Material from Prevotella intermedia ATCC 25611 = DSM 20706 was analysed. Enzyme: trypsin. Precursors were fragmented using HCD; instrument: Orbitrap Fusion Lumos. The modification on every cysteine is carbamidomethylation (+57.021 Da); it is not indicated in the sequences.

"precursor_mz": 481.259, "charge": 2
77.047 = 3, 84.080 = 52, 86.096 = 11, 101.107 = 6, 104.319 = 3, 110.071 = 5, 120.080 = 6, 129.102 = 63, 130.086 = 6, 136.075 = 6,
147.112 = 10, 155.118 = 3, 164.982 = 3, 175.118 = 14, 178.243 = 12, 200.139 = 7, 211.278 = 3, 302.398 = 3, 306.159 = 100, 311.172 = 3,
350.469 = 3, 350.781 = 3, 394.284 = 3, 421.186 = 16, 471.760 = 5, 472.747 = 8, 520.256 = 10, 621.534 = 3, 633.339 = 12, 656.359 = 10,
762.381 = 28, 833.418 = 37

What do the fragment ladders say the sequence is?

Since the precursor at m/z 481.259 has charge 2+, its neutral mass is 960.503 Da.

y ions read from the C-terminal end; the starting point is water plus a proton (19.018):
y1 175.118: +156.100 = R
y2 306.159: +131.041 = M
y3 421.186: +115.027 = D
y4 520.256: +99.070 = V
y5 633.339: +113.083 = L/I
y6 762.381: +129.042 = E
y7 833.418: +71.037 = A
Mass difference, last y ion to MH+: 128.09 = K

b-ion ladder, read starting at the N-terminus, from a single proton (1.007):
b2 200.139: +199.132 = a mass that would fit A + K
b? 656.359: +456.220 = unidentified residues
Last b -> MH+ - H2O (whole peptide): 287.14 = a mass that would fit M + R, or T + W

The spectrum is assigned to KAELVDMR, calculated mass 960.506 Da. Telling L from I takes more than these masses.

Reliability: near certain
Assignments:
84.080  Imm-K-NH3
86.096  Imm-L/I
101.107  a1
175.118  y1
200.139  b2
306.159  y2
311.172  b3-H2O
421.186  y3
472.747  prec-NH3^2+
520.256  y4
633.339  y5
656.359  b6
762.381  y6
833.418  y7